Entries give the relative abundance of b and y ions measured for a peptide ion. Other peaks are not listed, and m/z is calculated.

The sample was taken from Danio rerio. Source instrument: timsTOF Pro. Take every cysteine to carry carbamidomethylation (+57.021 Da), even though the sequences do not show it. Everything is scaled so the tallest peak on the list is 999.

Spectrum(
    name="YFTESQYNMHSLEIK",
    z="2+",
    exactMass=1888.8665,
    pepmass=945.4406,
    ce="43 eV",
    peakList=[
    (389.24, 819, "y3+"),
    (412.19, 200, "b3+"),
    (502.32, 719, "y4+"),
    (541.23, 999, "b4+"),
    (589.36, 779, "y5+"),
    (628.26, 839, "b5+"),
    (726.41, 519, "y6+"),
    (756.32, 200, "b6+"),
    (857.45, 519, "y7+"),
    (919.38, 779, "b7+"),
    (971.50, 679, "y8+"),
    (1301.53, 180, "b10+"),
    (1630.68, 539, "b13+")
]
)

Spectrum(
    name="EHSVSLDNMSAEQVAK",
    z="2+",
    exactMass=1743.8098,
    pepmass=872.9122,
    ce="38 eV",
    peakList=[
    (267.11, 999, "b2+"),
    (317.22, 462, "y3+"),
    (354.14, 209, "b3+"),
    (445.28, 328, "y4+"),
    (453.21, 522, "b4+"),
    (540.24, 343, "b5+"),
    (574.32, 895, "y5+"),
    (645.36, 418, "y6+"),
    (653.33, 567, "b6+"),
    (732.39, 328, "y7+"),
    (768.35, 283, "b7+"),
    (863.43, 552, "y8+"),
    (882.40, 313, "b8+"),
    (977.47, 328, "y9+"),
    (1013.44, 447, "b9+"),
    (1092.50, 179, "y10+"),
    (1100.47, 418, "b10+"),
    (1292.62, 164, "y12+"),
    (1478.72, 134, "y14+")
]
)

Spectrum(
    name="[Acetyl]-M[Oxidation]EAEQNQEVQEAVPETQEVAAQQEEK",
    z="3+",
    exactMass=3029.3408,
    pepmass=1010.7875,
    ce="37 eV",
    peakList=[
    (319.10, 240, "b2+"),
    (390.13, 288, "b3+"),
    (405.20, 304, "y3+"),
    (519.18, 72, "b4+"),
    (533.26, 352, "y4+"),
    (580.28, 184, "y10++"),
    (630.81, 368, "y11++"),
    (647.23, 216, "b5+"),
    (661.32, 168, "y5+"),
    (732.35, 408, "y6+"),
    (743.85, 999, "y13++"),
    (761.28, 280, "b6+"),
    (793.39, 392, "y14++"),
    (803.39, 424, "y7+"),
    (889.34, 184, "b7+"),
    (893.43, 336, "y16++"),
    (957.46, 312, "y17++"),
    (1006.99, 312, "y18++"),
    (1018.38, 88, "b8+"),
    (1031.50, 96, "y9+"),
    (1071.51, 304, "y19++"),
    (1117.45, 88, "b9+"),
    (1135.54, 192, "y20++"),
    (1159.56, 248, "y10+"),
    (1192.56, 232, "y21++"),
    (1256.59, 488, "y22++"),
    (1486.70, 192, "y13+")
]
)

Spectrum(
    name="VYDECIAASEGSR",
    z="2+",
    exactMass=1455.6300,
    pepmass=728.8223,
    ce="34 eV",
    peakList=[
    (262.15, 104, "y2+"),
    (263.14, 196, "b2+"),
    (319.17, 225, "y3+"),
    (378.17, 204, "b3+"),
    (448.22, 291, "y4+"),
    (507.21, 270, "b4+"),
    (535.25, 795, "y5+"),
    (606.28, 495, "y6+"),
    (667.24, 200, "b5+"),
    (677.32, 999, "y7+"),
    (780.32, 96, "b6+"),
    (790.41, 129, "y8+"),
    (851.36, 125, "b7+"),
    (922.40, 50, "b8+"),
    (950.44, 183, "y9+"),
    (1079.48, 187, "y10+"),
    (1194.51, 117, "y11+"),
    (1195.49, 37, "b11+")
]
)

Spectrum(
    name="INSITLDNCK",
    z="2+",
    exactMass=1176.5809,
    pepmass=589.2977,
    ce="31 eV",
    peakList=[
    (228.13, 999, "b2+"),
    (307.14, 352, "y2+"),
    (315.17, 718, "b3+"),
    (421.19, 703, "y3+"),
    (536.21, 492, "y4+"),
    (649.30, 338, "y5+"),
    (750.35, 619, "y6+"),
    (863.43, 492, "y7+"),
    (950.46, 380, "y8+"),
    (1064.50, 127, "y9+")
]
)

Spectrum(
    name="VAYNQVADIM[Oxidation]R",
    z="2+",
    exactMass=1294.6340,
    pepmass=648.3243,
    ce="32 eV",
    peakList=[
    (322.15, 195, "y2+"),
    (334.18, 121, "b3+"),
    (435.24, 204, "y3+"),
    (448.22, 29, "b4+"),
    (550.27, 476, "y4+"),
    (576.28, 284, "b5+"),
    (621.30, 999, "y5+"),
    (675.35, 230, "b6+"),
    (720.37, 616, "y6+"),
    (746.38, 86, "b7+"),
    (848.43, 191, "y7+"),
    (861.41, 29, "b8+"),
    (962.47, 326, "y8+"),
    (974.49, 51, "b9+"),
    (1125.54, 223, "y9+"),
    (1196.57, 67, "y10+")
]
)

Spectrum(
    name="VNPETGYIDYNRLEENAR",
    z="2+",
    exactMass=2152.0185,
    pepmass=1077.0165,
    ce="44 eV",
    peakList=[
    (360.20, 630, "y3+"),
    (440.21, 507, "b4+"),
    (489.24, 999, "y4+"),
    (541.26, 169, "b5+"),
    (731.37, 845, "y6+"),
    (761.35, 169, "b7+"),
    (989.46, 307, "b9+"),
    (1164.58, 138, "y9+")
]
)

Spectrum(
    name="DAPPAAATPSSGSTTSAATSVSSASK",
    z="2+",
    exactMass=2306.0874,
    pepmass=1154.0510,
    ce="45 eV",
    peakList=[
    (284.12, 647, "b3+"),
    (305.18, 746, "y3+"),
    (381.18, 816, "b4+"),
    (392.21, 492, "y4+"),
    (452.21, 520, "b5+"),
    (479.25, 492, "y5+"),
    (523.25, 281, "b6+"),
    (578.31, 155, "y6+"),
    (594.29, 647, "b7+"),
    (665.35, 366, "y7+"),
    (695.34, 999, "b8+"),
    (966.45, 352, "b11+"),
    (995.50, 394, "y11+"),
    (1110.51, 506, "b13+"),
    (1197.60, 676, "y13+"),
    (1284.63, 338, "y14+"),
    (1612.77, 352, "y18+")
]
)